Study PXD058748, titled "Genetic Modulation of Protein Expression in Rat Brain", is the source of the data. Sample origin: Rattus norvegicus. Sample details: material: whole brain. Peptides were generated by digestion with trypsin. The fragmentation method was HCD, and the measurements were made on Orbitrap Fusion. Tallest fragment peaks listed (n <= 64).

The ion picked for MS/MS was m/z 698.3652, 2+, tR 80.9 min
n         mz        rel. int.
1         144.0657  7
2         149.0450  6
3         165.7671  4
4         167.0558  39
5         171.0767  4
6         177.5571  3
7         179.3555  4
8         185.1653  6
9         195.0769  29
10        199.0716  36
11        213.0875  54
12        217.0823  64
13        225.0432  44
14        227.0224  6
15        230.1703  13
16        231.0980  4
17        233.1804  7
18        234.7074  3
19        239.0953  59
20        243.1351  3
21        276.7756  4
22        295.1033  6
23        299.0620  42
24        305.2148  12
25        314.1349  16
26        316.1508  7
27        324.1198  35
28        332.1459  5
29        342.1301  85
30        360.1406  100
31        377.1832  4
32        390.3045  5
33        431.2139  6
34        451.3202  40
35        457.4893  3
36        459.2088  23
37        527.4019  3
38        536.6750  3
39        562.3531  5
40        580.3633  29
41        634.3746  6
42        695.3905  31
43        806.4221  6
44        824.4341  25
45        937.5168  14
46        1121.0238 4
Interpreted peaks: y1 +K[TMTpro] 451.3202 | y2 +E 580.3633 | y3 +D 695.3905 | y4 +E 824.4341 | y5 +I 937.5168 | b1 +[Acetyl]-T 144.0657 | b2 +S 231.0980 | b3 +E 360.1406 | b4 +V 459.2088 | y2-H2O 562.3531 | y4-H2O 806.4221 | b2-H2O 213.0875 | b3-H2O 342.1301 | a3 332.1459 | a4 431.2139 | int(SE-H2O) 199.0716 | int(SE) 217.0823 | int(IE) 243.1351 | int(SEV) 316.1508 | intact tag 305.2148
Leading candidate: [Acetyl]-TSEVIEDEK[TMTpro]
Assignment confidence: high, 99%
Alternatives: none in contention
Modifications: acetylation on the N-terminus and a TMTpro tag on K9; Molecular formula: C53[13C]7H99N11[15N]2O24; Calculated mass: 1394.7101 Da; Precursor mass error: +4.1 ppm; Intensity explained: 61%; Cleavages seen: 8 of 8; Observed mass: 1394.716 Da; Stretches of unproven order: none